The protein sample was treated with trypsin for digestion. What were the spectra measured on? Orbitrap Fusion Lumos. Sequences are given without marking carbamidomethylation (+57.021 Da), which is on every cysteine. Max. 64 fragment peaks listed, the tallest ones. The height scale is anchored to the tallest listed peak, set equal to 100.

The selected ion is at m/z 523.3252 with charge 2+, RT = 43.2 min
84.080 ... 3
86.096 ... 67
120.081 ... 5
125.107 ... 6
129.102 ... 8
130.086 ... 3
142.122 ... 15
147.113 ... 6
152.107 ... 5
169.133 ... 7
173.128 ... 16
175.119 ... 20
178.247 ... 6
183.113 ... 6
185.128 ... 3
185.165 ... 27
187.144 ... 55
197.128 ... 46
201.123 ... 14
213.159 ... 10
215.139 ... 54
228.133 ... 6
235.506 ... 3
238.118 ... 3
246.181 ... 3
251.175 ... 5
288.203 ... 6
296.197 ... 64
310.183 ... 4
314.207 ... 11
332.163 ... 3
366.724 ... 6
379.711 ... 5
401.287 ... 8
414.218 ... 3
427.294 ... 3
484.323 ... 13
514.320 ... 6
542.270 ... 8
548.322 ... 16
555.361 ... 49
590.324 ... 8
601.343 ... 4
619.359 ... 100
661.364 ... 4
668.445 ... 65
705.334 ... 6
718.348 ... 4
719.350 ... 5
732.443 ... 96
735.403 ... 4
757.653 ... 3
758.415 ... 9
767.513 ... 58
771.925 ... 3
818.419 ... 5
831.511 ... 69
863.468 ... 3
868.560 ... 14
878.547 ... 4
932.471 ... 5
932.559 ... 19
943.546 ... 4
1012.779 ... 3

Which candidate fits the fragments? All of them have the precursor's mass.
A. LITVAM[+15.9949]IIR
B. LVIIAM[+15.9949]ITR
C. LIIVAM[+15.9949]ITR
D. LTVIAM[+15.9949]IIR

Option D, LTVIAM[+15.9949]IIR. b and y ions with a match: 8 for A, 3 for B, 2 for C and 13 for D.

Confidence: 99%
Ions assigned: 86.10 is Imm-L/I | 173.13 is internal TV-CO | 175.12 is y1 | 183.11 is internal TV-H2O | 185.13 is internal IA | 185.17 is internal VI-CO | 187.14 is a2 | 197.13 is b2-H2O | 201.12 is internal TV | 213.16 is internal VI | 215.14 is b2 | 288.20 is y2 | 296.20 is b3-H2O | 310.18 is y5 2+ | 314.21 is b3 | 332.16 is internal IAM[+15.9949] | 366.72 is y6 2+ | 401.29 is y3 | 427.29 is b4 | 484.32 is y4-CH4SO | 514.32 is precursor-H2O 2+ | 548.32 is y4 | 555.36 is y5-CH4SO | 619.36 is y5 | 668.45 is y6-CH4SO | 732.44 is y6 | 767.51 is y7-CH4SO | 831.51 is y7 | 868.56 is y8-CH4SO | 932.56 is y8